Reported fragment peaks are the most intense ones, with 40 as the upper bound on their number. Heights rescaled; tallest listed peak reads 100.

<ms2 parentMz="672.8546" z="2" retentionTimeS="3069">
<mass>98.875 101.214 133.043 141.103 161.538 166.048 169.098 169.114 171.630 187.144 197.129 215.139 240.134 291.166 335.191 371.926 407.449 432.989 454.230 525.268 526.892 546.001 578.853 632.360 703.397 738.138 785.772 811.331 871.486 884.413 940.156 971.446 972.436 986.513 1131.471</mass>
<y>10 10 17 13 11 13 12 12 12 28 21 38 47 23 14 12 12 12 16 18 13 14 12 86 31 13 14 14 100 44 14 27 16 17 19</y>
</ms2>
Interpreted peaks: 240.134: b3-H2O | 335.191: y3 | 632.360: y6 | 703.397: y7 | 871.486: y9 | 986.513: y10
Best candidate: GSLTDPAAPSLTSK (0.90)
Formula: C57H97N15O22
Theoretical neutral mass: 1343.6933 Da
Precursor mass error: +1.0 ppm
Share of listed intensity explained: 38%
Bonds covered: 5 of 13
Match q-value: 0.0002
Protein match: Rho guanine nucleotide exchange factor (GEF) 1 (arhgef1, A0A671WCT3)
Precursor neutral mass: 1343.695 Da
Probably co-isolated: LTC[Carbamidomethyl]SPDFAYGSK/2 at m/z 673.31, with 215.139: b2 | 291.166: y3 | 454.230: y4 | 525.268: y5 | 884.413: y8 | 971.446: y9 | 1131.471: y10

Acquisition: Organism(s): Sparus aurata. Recorded for this sample: material: skin mucus; treatment: hypoxia. Protein digestion was performed with trypsin. These spectra were measured on Q Exactive.